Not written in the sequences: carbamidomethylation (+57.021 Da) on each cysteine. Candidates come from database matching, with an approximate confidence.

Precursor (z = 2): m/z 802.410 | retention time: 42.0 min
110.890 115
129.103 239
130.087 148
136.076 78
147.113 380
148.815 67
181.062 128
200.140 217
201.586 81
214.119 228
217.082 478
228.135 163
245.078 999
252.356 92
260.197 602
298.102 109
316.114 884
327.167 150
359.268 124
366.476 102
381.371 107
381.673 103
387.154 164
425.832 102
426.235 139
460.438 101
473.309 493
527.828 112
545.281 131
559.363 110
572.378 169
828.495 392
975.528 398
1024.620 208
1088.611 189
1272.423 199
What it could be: {"DEAAELM[Oxidation]QQVNVLK": "90%"}
Elemental formula: C67H114N18O25S; Monoisotopic mass: 1602.7923 Da; Bond coverage: 11 of 13; Protein match: Microtubule-associated protein RP/EB family member 1 (MAPRE1, Q15691); Location: 191-204; Protein's organism: Homo sapiens; Order not fixed by the main ion series: D1-E2
Marked peaks: b2 (245.078) | b3 (316.114) | y2 (260.197) | y4 (473.309) | a2 (217.082) | y8 (975.528) | y7 (828.495) | y1 (147.113) | y1-18 (129.103) | int VN (214.119) | int QV-28 (200.140) | y9-64 (1024.620) | y9 (1088.611) | y5 (572.378) | b4 (387.154) | int QV (228.135) | y1-17 (130.087) | y3 (359.268) | b3-18 (298.102)

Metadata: The sample derives from Homo sapiens. How were the ions fragmented? By HCD.